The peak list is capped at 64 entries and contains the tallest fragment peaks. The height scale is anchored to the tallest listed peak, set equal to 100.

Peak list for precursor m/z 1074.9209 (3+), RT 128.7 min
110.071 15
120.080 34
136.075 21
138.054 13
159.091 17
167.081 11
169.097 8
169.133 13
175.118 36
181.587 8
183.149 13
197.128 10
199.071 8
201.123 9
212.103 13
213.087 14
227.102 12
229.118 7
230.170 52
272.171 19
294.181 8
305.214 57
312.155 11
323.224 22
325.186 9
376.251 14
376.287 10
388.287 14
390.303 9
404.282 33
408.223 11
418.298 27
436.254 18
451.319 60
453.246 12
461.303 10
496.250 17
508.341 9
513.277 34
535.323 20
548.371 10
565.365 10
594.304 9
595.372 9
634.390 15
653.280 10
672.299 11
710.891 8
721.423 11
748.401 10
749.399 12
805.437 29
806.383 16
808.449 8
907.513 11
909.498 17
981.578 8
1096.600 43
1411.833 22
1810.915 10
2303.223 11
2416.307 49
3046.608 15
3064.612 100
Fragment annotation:
ion	m/z
y1 +K[TMTpro]	451.319
y4 +NQD	808.449
y5 +V	907.513
y10++	710.891
b1 +[TMTpro]-M	436.254
b2 +V	535.323
b3 +V	634.390
b4 +S	721.423
b6 +IF	981.578
b7 +D	1096.600
PPV internal	294.181
PPVN internal	408.223
VNWL internal	513.277
PPVNW internal	594.304
imm F	120.080
imm Y	136.075
imm W	159.091
whole tag	305.214
Putative peptide: [TMTpro]-MVVSIFDPPVNWLPPGYVVNQDK[TMTpro] (0.90)
Modified residues: a TMTpro tag on the N-terminus and a TMTpro tag on K23 | Theoretical neutral mass: 3221.7444 Da | Mass error: -1.1 ppm | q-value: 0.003 | Protein match: Endoribonuclease Dicer (Dicer1, Q8R418) | Position in protein: 1369-1391 | Organism: Mus musculus | Precursor neutral mass: 3221.741 Da | Stretches of unproven order: I5-F6, P8-L13, P14-V18, N20-D22

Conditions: The analysed material came from Mus musculus. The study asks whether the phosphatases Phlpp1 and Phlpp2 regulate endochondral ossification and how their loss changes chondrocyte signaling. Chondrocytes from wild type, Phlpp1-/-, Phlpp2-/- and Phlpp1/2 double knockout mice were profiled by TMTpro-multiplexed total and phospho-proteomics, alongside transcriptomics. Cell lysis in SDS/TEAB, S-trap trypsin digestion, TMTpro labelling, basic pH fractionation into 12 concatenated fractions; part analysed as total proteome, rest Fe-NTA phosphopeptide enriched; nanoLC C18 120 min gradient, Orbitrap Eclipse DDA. Sample conditions: material: chondrocytes; extract: total protein (unenriched); fraction: 09. The peptides come from proteins digested with trypsin.